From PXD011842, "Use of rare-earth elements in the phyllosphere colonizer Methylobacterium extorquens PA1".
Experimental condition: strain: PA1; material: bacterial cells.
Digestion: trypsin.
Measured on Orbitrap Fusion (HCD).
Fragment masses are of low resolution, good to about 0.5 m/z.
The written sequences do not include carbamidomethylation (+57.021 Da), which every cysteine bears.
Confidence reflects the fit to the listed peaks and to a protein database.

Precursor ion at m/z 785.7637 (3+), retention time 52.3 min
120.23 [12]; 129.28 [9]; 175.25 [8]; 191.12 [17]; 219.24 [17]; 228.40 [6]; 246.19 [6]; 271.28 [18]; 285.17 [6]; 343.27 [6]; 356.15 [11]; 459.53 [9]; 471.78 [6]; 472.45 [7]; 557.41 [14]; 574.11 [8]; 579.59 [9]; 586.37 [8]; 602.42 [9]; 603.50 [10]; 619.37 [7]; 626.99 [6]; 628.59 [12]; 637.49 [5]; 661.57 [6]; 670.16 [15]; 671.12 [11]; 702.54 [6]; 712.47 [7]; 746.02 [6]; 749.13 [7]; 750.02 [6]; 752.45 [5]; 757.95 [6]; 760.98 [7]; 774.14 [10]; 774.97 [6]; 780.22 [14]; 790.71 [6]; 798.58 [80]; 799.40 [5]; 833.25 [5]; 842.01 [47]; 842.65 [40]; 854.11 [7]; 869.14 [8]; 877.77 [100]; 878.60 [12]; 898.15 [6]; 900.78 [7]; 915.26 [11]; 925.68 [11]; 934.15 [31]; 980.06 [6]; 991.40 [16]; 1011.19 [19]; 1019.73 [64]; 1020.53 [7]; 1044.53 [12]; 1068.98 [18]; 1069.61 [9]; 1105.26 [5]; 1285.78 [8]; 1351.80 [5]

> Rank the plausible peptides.
AFVGNLASPGRPAGGSTITQQVVK
How sure: very high, 99%

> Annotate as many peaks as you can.
* 877.77 = y18²⁺
* 798.58 = y16²⁺
* 1019.73 = y21²⁺
* 842.01 = y17²⁺
* 934.15 = y19²⁺
* 1068.98 = y22²⁺
* 219.24 = b2
* 191.12 = a2
* 991.40 = y20²⁺
* 120.23 = immonium F
* 602.42 = b6
* 1285.78 = y13
* 246.19 = y2
* 702.54 = y6
* 1105.26 = b23²⁺

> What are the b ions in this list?
b2, b6 and b23.

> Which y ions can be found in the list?
y2, y6, y13, y16, y17, y18, y19, y20, y21 and y22.

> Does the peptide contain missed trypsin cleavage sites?
Zero missed sites.